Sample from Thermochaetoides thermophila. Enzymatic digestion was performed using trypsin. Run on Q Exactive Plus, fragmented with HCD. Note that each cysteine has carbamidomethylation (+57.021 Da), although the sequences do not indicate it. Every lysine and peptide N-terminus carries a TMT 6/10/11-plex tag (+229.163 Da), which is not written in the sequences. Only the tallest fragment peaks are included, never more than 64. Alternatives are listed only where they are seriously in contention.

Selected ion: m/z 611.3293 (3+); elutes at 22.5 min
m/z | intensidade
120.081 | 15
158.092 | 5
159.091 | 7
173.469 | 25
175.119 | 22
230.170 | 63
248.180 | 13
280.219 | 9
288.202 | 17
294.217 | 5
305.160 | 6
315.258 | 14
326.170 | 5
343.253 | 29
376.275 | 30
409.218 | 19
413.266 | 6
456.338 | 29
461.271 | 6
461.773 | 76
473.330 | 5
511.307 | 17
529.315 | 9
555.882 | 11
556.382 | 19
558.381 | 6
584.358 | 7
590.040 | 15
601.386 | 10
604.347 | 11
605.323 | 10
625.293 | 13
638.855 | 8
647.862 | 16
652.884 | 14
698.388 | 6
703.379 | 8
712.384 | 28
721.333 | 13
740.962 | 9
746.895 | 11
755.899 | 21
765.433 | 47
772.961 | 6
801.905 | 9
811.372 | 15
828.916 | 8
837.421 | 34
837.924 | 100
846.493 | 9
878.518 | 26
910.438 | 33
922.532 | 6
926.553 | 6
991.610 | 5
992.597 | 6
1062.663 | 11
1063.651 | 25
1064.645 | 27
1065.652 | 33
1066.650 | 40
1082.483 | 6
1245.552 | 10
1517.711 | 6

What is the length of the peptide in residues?
It contains 11 residues.

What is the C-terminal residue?
Arginine, written R.

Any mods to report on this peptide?
No, none to report.

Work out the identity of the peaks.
[(175.119, "y1 +R"), (409.218, "y3 +SF"), (625.293, "y5 +SE"), (811.372, "y6 +W"), (910.438, "y7 +V"), (1082.483, "y9 +GD"), (1245.552, "y10 +Y"), (294.217, "b1++ +K"), (922.532, "b4 +YGD"), (461.773, "b4++"), (511.307, "b5++ +V"), (604.347, "b6++ +W"), (647.862, "b7++ +S"), (712.384, "b8++ +E"), (755.899, "b9++ +S"), (158.092, "y1-NH3"), (305.160, "y2-NH3"), (638.855, "b7-H2O++"), (703.379, "b8-H2O++"), (746.895, "b9-H2O++"), (605.323, "p-H2O+++"), (120.081, "immonium F"), (159.091, "immonium W"), (230.170, "whole tag")]

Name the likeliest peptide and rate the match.
KYGDVWSESFR
Confidence: 0.99

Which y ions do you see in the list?
y1, y3, y5, y6, y7, y9 and y10.

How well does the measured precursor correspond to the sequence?
The calculated value is m/z 611.3296, and the resulting error is -0.5 ppm.